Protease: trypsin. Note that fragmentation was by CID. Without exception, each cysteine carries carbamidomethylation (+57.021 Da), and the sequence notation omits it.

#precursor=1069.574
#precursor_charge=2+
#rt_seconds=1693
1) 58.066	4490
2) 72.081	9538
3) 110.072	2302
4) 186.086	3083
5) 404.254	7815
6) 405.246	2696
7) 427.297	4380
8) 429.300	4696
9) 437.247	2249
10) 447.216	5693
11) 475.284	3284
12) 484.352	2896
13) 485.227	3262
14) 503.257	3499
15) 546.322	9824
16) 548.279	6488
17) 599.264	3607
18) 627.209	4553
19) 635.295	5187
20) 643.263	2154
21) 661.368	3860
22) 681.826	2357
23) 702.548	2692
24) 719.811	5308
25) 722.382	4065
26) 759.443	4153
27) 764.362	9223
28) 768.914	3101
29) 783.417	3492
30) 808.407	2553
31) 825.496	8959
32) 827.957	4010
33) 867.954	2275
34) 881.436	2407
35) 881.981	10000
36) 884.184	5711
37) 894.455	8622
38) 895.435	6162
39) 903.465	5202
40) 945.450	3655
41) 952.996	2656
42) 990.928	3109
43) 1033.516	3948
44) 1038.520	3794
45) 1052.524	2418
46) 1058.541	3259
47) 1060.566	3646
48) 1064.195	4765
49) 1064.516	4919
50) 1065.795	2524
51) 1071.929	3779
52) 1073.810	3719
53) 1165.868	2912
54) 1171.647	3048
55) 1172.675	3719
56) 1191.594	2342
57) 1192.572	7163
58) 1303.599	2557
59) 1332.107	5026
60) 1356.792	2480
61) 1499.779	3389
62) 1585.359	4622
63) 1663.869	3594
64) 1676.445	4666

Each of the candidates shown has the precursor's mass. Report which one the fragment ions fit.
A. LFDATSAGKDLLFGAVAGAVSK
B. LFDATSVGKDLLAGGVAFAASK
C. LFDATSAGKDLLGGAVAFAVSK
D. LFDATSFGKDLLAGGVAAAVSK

Option: D; peptide: LFDATSFGKDLLAGGVAAAVSK.

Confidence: confident, 99%
Peak labels:
- y4, 404.254
- y5, 475.284
- y6, 546.322
- y9, 759.443
- y13, 1171.647
- y15, 1356.792
- y19^2, 881.981
- b4, 447.216
- b5, 548.279
- b6, 635.295
- b17, 1663.869
- b18^2, 867.954
- b19^2, 903.465
- b20^2, 952.996
- b7-H2O, 764.362
- b10-H2O, 1064.516
- b19-H2O^2, 894.455
- p-H2O^2, 1060.566
- int. AGG, 186.086
- imm(V), 72.081